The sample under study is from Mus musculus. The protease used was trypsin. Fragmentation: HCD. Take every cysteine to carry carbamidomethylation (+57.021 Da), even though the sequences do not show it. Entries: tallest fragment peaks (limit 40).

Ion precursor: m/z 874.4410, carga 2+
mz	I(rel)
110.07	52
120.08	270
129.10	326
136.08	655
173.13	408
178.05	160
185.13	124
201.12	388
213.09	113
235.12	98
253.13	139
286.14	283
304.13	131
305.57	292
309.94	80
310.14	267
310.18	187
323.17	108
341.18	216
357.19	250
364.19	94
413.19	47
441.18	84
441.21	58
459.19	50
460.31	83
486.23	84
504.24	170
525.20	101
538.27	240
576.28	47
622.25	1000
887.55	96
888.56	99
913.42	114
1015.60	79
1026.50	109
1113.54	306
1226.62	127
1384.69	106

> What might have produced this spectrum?
SLYSAISLFNNPMKY [confident]

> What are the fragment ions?
136.08 → imm(Y)
173.13 → a2
201.12 → b2
1113.54 → y9
120.08 → imm(F)
357.19 → internal-PMK
538.27 → y4
310.18 → y2
504.24 → b5-H2O
1226.62 → y10
185.13 → internal-AI
913.42 → y7
1026.50 → y8
1384.69 → y12
364.19 → b3
441.21 → y3

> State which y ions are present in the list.
y2, y3, y4, y7, y8, y9, y10 and y12.

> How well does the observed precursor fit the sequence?
We calculate m/z 874.4398, so the error is +1.3 ppm.

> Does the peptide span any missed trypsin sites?
Yes; the enzyme missed 1, after K14.